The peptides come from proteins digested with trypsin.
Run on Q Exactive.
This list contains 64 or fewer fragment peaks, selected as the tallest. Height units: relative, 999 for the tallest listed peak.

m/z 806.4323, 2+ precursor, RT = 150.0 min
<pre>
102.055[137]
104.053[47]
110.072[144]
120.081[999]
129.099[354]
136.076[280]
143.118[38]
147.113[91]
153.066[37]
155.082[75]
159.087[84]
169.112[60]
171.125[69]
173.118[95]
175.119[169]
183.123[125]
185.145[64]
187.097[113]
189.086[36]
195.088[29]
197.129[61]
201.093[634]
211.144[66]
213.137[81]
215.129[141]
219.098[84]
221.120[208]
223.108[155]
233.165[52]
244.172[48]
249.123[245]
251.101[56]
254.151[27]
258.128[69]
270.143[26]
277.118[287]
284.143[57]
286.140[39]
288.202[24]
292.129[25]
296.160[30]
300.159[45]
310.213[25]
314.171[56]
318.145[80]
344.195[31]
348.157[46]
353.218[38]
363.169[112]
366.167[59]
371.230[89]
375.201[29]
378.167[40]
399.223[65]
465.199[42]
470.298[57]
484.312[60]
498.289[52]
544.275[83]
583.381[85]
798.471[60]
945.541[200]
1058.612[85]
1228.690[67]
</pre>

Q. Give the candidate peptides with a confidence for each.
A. LKEIVTNFLSTFEA
Probability correct: 99%
Also possible: nothing close

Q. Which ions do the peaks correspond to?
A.
ion	m/z
immonium E	102.055
immonium F	120.081
y2	219.098
y3-H2O	348.157
b3-H2O	353.218
TNF internal	363.169
y3	366.167
b3	371.230
NFL internal	375.201
TFE internal	378.167
STFE internal	465.199
KEIV internal	470.298
b4	484.312
b5	583.381
b7	798.471
b8	945.541
b11-H2O	1228.690

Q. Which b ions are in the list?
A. b3, b4, b5, b7 and b8.

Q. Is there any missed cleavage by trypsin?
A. The chain stayed uncut after K2, which makes 1.